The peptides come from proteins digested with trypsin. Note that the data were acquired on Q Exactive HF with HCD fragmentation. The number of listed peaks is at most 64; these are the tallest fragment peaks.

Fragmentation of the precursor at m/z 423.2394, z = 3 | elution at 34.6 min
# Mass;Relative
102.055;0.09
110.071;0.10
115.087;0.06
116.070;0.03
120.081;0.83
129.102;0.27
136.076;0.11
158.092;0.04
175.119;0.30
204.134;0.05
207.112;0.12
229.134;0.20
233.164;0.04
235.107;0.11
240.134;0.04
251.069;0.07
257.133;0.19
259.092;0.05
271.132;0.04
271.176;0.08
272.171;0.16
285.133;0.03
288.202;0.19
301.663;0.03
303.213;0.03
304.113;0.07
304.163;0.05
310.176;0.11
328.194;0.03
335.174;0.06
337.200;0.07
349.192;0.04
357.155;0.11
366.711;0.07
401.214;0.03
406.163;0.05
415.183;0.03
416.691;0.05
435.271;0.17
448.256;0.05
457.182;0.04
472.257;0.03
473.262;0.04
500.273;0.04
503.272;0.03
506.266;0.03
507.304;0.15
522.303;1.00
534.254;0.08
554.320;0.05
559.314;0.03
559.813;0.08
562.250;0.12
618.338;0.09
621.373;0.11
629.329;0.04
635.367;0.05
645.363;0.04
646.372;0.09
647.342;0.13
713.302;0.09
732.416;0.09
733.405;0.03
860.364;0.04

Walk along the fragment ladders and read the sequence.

Precursor neutral mass is 1266.696 Da (m/z 423.2394, charge state 3+).

y ions, from the C-terminus, starting at water plus a proton (19.018):
y1 175.119: +156.101 = R
y2 288.202: +113.083 = L/I
y3 435.271: +147.069 = F
y4 522.303: +87.032 = S
y5 621.373: +99.070 = V
Difference between MH+ and the last y ion: 646.33 = a gap that this step does not resolve

The b-ion series, read from the N-terminus, with a start of 1.007 (one proton):
b 500.273: +499.266 = a gap that this step does not resolve
b 647.342: +147.069 = F

Putting the steps together: {499.266}FVSFLR. This is not a full sequence. L = Leu or Ile.

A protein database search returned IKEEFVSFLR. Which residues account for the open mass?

- IKEE: calculated 499.264, observed 499.266
The whole peptide comes to 1266.697 Da, against 1266.696 measured.

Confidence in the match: near certain, 98%
Interpreted peaks:
m/z 102.055: imm. E
m/z 120.081: imm. F
m/z 158.092: y(1)-NH3
m/z 175.119: y(1)
m/z 207.112: int. SF-CO
m/z 235.107: int. SF
m/z 259.092: int. EE
m/z 271.176: y(2)-NH3
m/z 288.202: y(2)
m/z 406.163: int. EEF
m/z 435.271: y(3)
m/z 500.273: b(4)
m/z 522.303: y(4)
m/z 534.254: int. KEEF
m/z 621.373: y(5)
m/z 629.329: b(5)-H2O
m/z 647.342: b(5)